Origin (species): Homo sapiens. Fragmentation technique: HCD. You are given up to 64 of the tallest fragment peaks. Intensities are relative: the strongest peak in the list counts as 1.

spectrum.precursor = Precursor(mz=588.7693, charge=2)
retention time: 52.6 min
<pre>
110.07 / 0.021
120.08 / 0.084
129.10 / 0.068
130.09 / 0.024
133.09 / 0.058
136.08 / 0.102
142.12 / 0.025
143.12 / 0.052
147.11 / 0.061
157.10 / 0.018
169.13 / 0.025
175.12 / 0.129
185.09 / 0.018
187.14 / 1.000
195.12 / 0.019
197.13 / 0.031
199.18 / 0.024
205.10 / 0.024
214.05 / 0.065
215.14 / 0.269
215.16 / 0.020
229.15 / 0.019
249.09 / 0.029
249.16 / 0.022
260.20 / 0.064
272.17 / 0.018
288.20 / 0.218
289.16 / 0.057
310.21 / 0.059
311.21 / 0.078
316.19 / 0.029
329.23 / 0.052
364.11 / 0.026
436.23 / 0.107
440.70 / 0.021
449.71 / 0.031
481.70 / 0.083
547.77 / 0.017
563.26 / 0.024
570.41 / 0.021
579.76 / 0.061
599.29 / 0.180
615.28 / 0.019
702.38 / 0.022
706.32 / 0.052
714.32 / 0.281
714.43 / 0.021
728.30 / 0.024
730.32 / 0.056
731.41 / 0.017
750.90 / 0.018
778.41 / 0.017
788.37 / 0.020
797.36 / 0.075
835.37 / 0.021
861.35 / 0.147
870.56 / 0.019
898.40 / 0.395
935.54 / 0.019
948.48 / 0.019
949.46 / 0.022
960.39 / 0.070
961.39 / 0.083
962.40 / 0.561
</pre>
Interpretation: TITM[Oxidation]DYFNR
Match probability: 0.99
Elemental formula: C51H77N13O17S
Theoretical neutral mass: 1175.5281 Da
Error: -3.4 ppm
Matched intensity: 69%
Precursor neutral mass: 1175.524 Da
Explained peaks:
mz,ion
187.14,a2
962.40,y7
898.40,y7-CH4SO
714.32,y5
215.14,b2
599.29,y4
861.35,y6
175.12,y1
436.23,y3
136.08,Imm-Y
120.08,Imm-F
481.70,y7 2+
797.36,y6-CH4SO
579.76,prec-H2O 2+
289.16,y2
449.71,y7-CH4SO 2+
197.13,b2-H2O
249.09,internal-TM[Oxidation]
316.19,b3
364.11,internal-TM[Oxidation]D